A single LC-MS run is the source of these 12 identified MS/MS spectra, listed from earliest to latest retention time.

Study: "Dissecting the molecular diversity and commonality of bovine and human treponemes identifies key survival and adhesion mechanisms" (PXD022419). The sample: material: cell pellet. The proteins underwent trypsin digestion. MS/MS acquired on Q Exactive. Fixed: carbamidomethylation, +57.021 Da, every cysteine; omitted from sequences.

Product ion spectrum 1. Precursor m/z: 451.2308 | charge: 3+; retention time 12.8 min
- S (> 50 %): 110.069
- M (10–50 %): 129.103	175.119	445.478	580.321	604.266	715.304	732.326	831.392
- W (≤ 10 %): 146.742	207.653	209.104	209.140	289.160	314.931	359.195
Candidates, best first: {"KSPAHVQGEENR": "highly likely, 90%"}
Fragment annotation: y1 (175.12), y2 (289.16), y5 (604.27), y6 (732.33), y7 (831.39), y6-NH3 (715.30), internal AH (209.10), H immonium (110.07)

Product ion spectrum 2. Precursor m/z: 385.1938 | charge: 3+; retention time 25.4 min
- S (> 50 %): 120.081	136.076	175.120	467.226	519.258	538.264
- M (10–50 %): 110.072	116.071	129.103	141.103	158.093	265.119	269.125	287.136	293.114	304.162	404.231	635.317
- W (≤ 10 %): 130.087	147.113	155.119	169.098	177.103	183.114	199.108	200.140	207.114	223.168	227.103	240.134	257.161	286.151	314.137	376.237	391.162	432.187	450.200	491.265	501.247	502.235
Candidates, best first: {"KAGFDPAYER": "almost certain, 99%"}
Fragment annotation: y1 (175.12), y2 (304.16), y3 (467.23), y4 (538.26), y5 (635.32), b2 (200.14), b3 (257.16), b4 (404.23), b5 (519.26), y1-NH3 (158.09), y2-H2O (286.15), y2-NH3 (287.14), y3-NH3 (450.20), b2-NH3 (183.11), b3-NH3 (240.13), b5-H2O (501.25), b5-NH3 (502.24), a4 (376.24), a5 (491.27), internal PA-CO (141.10), internal PA (169.10), internal YE-CO (265.12), internal YE (293.11), internal AGFD (391.16), F immonium (120.08), Y immonium (136.08)

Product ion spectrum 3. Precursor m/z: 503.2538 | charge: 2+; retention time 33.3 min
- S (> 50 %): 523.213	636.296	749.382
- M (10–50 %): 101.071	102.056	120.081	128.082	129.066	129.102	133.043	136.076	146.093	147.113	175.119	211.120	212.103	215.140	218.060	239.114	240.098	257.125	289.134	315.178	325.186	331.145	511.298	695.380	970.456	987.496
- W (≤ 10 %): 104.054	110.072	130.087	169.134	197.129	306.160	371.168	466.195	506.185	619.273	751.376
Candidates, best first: {"QQILGCMR": "almost certain, 99%"}
Fragment annotation: y1 (175.12), y2 (306.16), y3 (466.20), y4 (523.21), y5 (636.30), y6 (749.38), b2 (257.13), y2-NH3 (289.13), y4-NH3 (506.19), y5-NH3 (619.27), b2-H2O (239.11), b2-NH3 (240.10), a1 (101.07), internal GC (218.06), internal LGC (331.15), M immonium (104.05), C(cam) immonium (133.04)

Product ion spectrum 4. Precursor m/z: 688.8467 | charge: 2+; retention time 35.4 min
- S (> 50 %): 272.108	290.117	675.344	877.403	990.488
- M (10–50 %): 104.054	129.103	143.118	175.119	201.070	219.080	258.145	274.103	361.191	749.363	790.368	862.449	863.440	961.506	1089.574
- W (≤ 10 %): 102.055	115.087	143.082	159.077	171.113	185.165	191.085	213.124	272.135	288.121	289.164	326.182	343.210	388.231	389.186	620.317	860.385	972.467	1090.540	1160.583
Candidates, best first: {"AASGEVLENYPAR": "highly likely, 90%"}
Fragment annotation: y1 (175.12), y3 (343.21), y5 (620.32), y6 (749.36), y7 (862.45), y8 (961.51), b2 (143.08), y3-NH3 (326.18), a2 (115.09), E immonium (102.06)
Further peaks fit a co-eluting peptide: MSAVLSDGTEVNR, 2+, precursor 689.84. Ions: b2 (219.08), y2 (289.16), b3 (290.12), y3 (388.23), b4 (389.19), y6 (675.34), y7 (790.37), y8 (877.40), y9 (990.49)

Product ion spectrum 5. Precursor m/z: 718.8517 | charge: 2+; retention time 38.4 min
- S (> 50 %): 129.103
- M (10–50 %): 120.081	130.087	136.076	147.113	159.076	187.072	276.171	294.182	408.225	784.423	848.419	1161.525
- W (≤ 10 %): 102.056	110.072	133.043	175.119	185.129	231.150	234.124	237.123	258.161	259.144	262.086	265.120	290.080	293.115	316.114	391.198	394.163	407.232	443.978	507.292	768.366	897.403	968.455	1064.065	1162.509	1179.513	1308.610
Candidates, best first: {"KFTYECTVNFK": "almost certain, 99%"}
Fragment annotation: y1 (147.11), y2 (294.18), y3 (408.23), y4 (507.29), y6 (768.37), y7 (897.40), y9 (1161.53), y10 (1308.61), b2 (276.17), y1-H2O (129.10), y1-NH3 (130.09), y3-NH3 (391.20), b2-H2O (258.16), b2-NH3 (259.14), internal TY-CO (237.12), internal CT (262.09), internal TY (265.12), internal EC (290.08), internal YE (293.12), internal TYE (394.16), E immonium (102.06), F immonium (120.08), C(cam) immonium (133.04), Y immonium (136.08)

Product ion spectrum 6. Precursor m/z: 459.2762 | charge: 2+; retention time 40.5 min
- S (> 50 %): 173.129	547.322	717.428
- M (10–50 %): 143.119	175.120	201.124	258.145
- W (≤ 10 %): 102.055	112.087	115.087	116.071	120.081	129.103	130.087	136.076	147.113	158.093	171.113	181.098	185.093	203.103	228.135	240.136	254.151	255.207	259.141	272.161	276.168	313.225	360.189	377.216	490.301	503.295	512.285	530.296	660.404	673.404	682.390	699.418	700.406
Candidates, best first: {"SLGIGLTTR": "almost certain, 99%"}
Fragment annotation: y1 (175.12), y2 (276.17), y3 (377.22), y4 (490.30), y5 (547.32), y6 (660.40), y7 (717.43), b2 (201.12), b3 (258.15), y1-NH3 (158.09), y2-NH3 (259.14), y3-NH3 (360.19), y5-NH3 (530.30), y7-H2O (699.42), y7-NH3 (700.41), b3-H2O (240.14), a2 (173.13), internal LG-CO (143.12), internal LG (171.11), internal TT-H2O (185.09), internal TT (203.10), internal GIG (228.14), internal GLT-H2O (254.15), internal GLT (272.16), R-NH3 immonium (112.09)

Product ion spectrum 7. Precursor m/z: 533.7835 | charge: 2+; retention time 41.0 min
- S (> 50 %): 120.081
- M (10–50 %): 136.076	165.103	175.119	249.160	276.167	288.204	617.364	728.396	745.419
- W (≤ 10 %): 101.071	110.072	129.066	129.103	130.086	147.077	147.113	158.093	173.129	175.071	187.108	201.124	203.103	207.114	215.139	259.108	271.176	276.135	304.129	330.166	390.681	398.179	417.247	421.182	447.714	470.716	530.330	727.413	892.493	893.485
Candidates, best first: {"SSFQSIEIR": "almost certain, 99%"}
Fragment annotation: y1 (175.12), y2 (288.20), y3 (417.25), y4 (530.33), y5 (617.36), y6 (745.42), y7 (892.49), b2 (175.07), y1-NH3 (158.09), y2-NH3 (271.18), y6-H2O (727.41), y6-NH3 (728.40), b3-H2O (304.13), a2 (147.08), internal SI-CO (173.13), internal SI (201.12), internal FQ (276.14), internal SIE (330.17), Q immonium (101.07), F immonium (120.08)

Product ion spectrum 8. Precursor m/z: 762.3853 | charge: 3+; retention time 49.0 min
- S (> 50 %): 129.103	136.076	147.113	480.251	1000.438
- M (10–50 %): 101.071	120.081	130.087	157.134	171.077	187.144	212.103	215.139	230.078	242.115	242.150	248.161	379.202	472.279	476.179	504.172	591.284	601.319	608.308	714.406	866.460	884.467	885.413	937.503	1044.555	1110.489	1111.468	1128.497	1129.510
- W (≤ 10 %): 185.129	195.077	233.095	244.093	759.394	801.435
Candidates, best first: {"TLKEEISTAALQDNYQTMTK": "almost certain, 99%"}
Fragment annotation: y1 (147.11), y2 (248.16), y3 (379.20), y4 (480.25), y5 (608.31), y7 (885.41), y8 (1000.44), y9 (1128.50), b2 (215.14), b4 (472.28), b5 (601.32), b6 (714.41), b7 (801.44), b10 (1044.56), y1-H2O (129.10), y1-NH3 (130.09), y5-NH3 (591.28), y9-H2O (1110.49), y9-NH3 (1111.47), b8-H2O (884.47), a2 (187.14), internal AL-CO (157.13), internal AL (185.13), internal DN (230.08), internal TM (233.10), internal LQ (242.15), internal QD (244.09), Q immonium (101.07), Y immonium (136.08)

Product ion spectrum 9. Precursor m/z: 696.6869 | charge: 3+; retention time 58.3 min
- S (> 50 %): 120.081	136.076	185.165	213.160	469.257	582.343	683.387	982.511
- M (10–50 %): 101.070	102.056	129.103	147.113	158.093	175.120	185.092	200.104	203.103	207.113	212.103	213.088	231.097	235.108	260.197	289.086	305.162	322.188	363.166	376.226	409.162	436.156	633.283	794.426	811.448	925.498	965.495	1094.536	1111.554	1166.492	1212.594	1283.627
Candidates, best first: {"VLYAQTEATEGNQTLFFR": "almost certain, 99%"}
Fragment annotation: y1 (175.12), y2 (322.19), y3 (469.26), y4 (582.34), y5 (683.39), y6 (811.45), y7 (925.50), y8 (982.51), y9 (1111.55), y10 (1212.59), y11 (1283.63), b2 (213.16), b3 (376.23), y1-NH3 (158.09), y2-NH3 (305.16), y6-NH3 (794.43), y8-NH3 (965.50), y9-NH3 (1094.54), a2 (185.17), internal AQ (200.10), internal TE-CO (203.10), internal YA-CO (207.11), internal TE-H2O (213.09), internal TE (231.10), internal YA (235.11), internal YAQ (363.17), E immonium (102.06), F immonium (120.08), Y immonium (136.08)

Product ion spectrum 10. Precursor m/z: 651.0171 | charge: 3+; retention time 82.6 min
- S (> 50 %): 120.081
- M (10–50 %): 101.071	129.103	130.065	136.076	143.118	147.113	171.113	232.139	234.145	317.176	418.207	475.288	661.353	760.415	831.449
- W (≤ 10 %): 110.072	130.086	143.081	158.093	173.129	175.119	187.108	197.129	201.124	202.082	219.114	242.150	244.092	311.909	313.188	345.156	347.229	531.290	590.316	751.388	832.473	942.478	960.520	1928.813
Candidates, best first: {"FSQFAVAAAVQAVADAGLSK": "highly likely, 90%"}
Fragment annotation: y1 (147.11), y2 (234.15), y3 (347.23), y5 (475.29), y6 (590.32), y7 (661.35), y8 (760.42), y1-H2O (129.10), y1-NH3 (130.09), b3-H2O (345.16), internal AA (143.08), internal AV-CO (143.12), internal AV (171.11), internal LS-CO (173.13), internal LS (201.12), internal FA (219.11), internal AVA (242.15), internal DAG (244.09), internal AVAA (313.19), Q immonium (101.07), F immonium (120.08)

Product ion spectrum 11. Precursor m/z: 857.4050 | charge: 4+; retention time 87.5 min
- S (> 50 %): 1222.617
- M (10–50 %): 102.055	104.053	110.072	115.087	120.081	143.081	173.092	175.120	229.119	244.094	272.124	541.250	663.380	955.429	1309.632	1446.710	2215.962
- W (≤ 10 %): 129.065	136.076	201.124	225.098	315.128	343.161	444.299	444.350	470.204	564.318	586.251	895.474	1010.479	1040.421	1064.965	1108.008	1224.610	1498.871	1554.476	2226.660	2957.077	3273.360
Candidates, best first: {"AAEAGADILDTAISSMSMGTSHSPTETMVEIFR": "highly likely, 90%"}
Fragment annotation: y1 (175.12), y4 (564.32), y5 (663.38), y7 (895.47), y10 (1222.62), y11 (1309.63), y12 (1446.71), y17(2+) (955.43), y20(2+) (1108.01), b2 (143.08), b3 (272.12), b4 (343.16), b7 (586.25), b11-H2O (1010.48), a2 (115.09), internal AG (129.07), internal TA (173.09), internal IS (201.12), internal SH (225.10), internal DI (229.12), internal GAD (244.09), internal AGAD (315.13), E immonium (102.06), M immonium (104.05), H immonium (110.07), F immonium (120.08)

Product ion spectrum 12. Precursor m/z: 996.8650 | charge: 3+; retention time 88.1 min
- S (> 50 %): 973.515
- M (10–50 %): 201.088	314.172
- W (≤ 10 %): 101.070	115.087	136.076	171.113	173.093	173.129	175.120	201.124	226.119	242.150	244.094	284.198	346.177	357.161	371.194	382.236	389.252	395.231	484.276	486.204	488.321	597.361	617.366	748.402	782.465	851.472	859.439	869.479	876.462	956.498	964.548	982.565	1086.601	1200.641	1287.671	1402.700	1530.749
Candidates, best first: {"AELLGLGQSLIYSIQDSNIPQMEVTLR": "almost certain, 99%"}
Fragment annotation: y1 (175.12), y3 (389.25), y4 (488.32), y5 (617.37), y6 (748.40), y7 (876.46), y8 (973.52), y9 (1086.60), y10 (1200.64), y11 (1287.67), y12 (1402.70), y13 (1530.75), b2 (201.09), b3 (314.17), b5 (484.28), b6 (597.36), b9 (869.48), b10 (982.57), y7-NH3 (859.44), y8-NH3 (956.50), b9-H2O (851.47), b10-H2O (964.55), a2 (173.09), internal LG (171.11), internal SL-CO (173.13), internal SL (201.12), internal PQ (226.12), internal IQ (242.15), internal QD (244.09), internal LLG (284.20), internal PQM (357.16), internal PQME (486.20), Q immonium (101.07), Y immonium (136.08)